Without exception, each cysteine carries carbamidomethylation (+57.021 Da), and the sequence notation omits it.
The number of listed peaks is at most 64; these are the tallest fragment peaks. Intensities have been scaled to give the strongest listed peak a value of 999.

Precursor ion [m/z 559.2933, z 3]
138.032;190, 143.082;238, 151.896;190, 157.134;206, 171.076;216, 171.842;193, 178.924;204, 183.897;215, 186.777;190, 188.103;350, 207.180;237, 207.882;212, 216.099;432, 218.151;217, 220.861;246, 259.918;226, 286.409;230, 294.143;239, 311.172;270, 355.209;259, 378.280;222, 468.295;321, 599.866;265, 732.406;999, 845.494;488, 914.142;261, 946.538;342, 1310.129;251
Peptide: NTLASNETITYLHAK
Assignment confidence: confident, 99%
Mods: none
Molecular formula: C73H118N20O25
Mass error: +0.2 ppm
Explained intensity: 47%
Bonds covered: 7 of 14
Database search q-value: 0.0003
Protein match: Uncharacterized protein (PBANKA_0522100, A0A509AGL8)
Residues: 1145-1159
Observed mass: 1674.858 Da
Marked peaks: 188.103 (a2), 216.099 (b2), 218.151 (y2), 311.172 (b3-H2O), 355.209 (y3), 468.295 (y4), 732.406 (y6), 845.494 (y7), 946.538 (y8)

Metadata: The sample was taken from Plasmodium berghei ANKA. Experimental condition: strain: ANKA. Protein digestion was performed with trypsin. Spectrometer: Orbitrap Fusion Lumos.